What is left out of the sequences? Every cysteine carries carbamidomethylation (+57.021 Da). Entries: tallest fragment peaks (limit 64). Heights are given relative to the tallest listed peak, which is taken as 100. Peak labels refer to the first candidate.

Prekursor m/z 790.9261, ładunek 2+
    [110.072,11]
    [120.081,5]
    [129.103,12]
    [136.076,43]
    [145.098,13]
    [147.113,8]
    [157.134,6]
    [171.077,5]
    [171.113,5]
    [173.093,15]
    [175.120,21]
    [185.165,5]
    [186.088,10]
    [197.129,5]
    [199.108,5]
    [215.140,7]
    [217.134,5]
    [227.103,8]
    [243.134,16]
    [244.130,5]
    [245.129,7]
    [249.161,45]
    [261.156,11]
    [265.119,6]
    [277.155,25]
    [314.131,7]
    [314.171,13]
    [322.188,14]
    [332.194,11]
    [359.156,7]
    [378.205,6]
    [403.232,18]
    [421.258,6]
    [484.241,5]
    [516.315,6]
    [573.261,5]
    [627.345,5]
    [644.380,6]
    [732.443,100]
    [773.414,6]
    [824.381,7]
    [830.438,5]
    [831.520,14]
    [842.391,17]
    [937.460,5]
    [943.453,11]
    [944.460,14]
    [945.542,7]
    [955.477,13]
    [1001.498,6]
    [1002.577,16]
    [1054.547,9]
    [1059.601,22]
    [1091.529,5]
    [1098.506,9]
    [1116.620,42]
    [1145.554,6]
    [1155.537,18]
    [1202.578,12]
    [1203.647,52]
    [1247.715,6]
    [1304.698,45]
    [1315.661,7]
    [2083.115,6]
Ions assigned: y1 +R = 175.12; y2 +F = 322.19; y3 +V = 421.26; y6 +PTL = 732.44; y7 +V = 831.52; y9 +GN = 1002.58; y10 +G = 1059.60; y11 +G = 1116.62; y12 +S = 1203.65; y13 +T = 1304.70; b2 +LY = 277.16; b3 +T = 378.21; a2 = 249.16; int(PT-CO) = 171.11; int(VP) = 197.13; int(PT) = 199.11; int(TL) = 215.14; int(YT) = 265.12; immonium F = 120.08; immonium Y = 136.08
Best hit: LYTSGGGNVPTLVFR - 99%
Molecular formula: C72H113N19O21
Monoisotopic mass: 1579.8358 Da
Mass error: +1.1 ppm
Backbone bonds with an ion: 10 of 14
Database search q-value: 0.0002
Protein: Glutathione-binding protein GsiB (gsiB, A0ABY3Z012)
Position in protein: 69-83
Observed mass: 1579.838 Da
Order not fixed by the main ion series: L1-Y2, G7-N8, P10-L12

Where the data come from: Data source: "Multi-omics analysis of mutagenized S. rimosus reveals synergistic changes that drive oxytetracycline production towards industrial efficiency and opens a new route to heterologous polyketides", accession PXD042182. Taxonomy: Streptomyces rimosus subsp. rimosus. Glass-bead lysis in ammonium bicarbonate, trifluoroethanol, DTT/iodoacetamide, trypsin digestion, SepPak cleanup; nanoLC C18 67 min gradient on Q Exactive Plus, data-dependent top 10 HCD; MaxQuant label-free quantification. Sample conditions: material: cells. Enzymatic digestion was performed using trypsin. These are deconvoluted peaks, so an ion of higher charge, the precursor included, can appear at its 1+ m/z.